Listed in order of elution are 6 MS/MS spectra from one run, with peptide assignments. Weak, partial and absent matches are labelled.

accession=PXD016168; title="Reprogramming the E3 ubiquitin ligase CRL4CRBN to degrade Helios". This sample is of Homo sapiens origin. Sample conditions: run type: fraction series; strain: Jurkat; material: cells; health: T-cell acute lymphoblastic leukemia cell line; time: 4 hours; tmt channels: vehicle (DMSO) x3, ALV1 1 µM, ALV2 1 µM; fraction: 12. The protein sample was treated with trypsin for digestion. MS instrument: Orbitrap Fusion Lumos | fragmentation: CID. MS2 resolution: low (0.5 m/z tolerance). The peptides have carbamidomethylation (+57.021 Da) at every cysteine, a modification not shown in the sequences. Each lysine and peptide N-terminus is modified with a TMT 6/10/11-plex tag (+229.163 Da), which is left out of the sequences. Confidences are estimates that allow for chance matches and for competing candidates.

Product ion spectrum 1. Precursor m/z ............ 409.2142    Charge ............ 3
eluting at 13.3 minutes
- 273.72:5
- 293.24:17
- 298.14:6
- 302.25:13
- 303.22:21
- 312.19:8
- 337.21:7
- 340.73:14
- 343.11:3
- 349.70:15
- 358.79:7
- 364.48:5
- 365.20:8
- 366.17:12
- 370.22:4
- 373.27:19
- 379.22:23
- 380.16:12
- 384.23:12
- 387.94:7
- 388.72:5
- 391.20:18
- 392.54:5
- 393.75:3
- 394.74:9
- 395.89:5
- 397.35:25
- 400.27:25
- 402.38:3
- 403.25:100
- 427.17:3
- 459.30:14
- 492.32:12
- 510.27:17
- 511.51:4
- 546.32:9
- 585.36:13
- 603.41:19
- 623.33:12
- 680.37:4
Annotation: nothing assigned
Possible peptides: not identified

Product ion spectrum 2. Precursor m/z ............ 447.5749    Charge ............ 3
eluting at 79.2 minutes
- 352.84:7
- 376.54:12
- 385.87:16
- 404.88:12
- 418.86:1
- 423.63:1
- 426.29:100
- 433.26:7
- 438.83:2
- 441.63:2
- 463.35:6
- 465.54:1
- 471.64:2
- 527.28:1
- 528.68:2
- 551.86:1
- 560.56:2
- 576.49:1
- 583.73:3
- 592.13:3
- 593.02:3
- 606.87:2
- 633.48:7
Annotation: nothing assigned
Possible peptides: unassigned

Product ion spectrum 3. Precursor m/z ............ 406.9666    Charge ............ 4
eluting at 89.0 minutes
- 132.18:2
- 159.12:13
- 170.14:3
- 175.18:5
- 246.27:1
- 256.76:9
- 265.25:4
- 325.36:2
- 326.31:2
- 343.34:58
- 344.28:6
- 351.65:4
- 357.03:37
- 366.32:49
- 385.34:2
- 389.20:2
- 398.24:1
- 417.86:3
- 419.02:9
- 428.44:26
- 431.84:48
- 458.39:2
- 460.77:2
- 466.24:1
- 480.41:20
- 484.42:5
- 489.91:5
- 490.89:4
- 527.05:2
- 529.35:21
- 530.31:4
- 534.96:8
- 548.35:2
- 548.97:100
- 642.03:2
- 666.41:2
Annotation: nothing assigned
Possible peptides: no peptide assigned

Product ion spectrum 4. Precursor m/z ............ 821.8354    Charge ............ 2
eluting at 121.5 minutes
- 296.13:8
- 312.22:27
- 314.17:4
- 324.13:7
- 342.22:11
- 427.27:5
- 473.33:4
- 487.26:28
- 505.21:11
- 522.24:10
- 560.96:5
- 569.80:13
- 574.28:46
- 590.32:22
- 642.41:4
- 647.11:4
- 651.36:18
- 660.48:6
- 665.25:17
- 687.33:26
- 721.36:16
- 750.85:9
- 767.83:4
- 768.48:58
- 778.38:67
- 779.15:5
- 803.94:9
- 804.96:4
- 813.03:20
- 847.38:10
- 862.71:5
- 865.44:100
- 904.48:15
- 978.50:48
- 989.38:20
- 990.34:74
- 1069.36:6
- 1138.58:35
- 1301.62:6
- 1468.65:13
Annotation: nothing assigned
Possible peptides: no reliable match

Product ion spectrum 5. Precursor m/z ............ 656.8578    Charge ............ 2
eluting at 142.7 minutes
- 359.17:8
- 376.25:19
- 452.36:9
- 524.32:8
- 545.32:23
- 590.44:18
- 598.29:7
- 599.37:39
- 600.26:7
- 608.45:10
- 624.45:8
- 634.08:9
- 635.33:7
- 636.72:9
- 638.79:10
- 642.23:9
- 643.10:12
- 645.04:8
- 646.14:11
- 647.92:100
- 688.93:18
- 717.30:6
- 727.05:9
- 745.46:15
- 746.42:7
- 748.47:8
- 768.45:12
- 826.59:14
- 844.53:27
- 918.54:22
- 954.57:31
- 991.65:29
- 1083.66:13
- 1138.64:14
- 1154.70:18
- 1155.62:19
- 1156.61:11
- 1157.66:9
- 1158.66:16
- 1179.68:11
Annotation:
647.92  precursor-H2O^2
954.57  y8
991.65  b7
844.53  b6
545.32  b3
745.46  b5
1138.64  b8
826.59  b6-H2O
768.45  y6
452.36  y3-NH3
359.17  b1
746.42  b5 iso1
Possible peptides: {"EGELSVFFR": "favoured, 80%"}

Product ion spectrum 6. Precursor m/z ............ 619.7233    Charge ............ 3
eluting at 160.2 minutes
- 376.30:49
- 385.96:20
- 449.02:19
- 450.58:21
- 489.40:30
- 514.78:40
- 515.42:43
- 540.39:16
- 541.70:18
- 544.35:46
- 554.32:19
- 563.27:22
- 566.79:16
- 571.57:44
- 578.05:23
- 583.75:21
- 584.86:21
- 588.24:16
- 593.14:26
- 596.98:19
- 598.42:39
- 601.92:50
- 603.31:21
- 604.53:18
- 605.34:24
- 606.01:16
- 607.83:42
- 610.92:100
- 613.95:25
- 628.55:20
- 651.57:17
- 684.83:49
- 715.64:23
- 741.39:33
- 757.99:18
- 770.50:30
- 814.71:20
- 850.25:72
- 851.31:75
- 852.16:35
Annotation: nothing assigned
Possible peptides: none found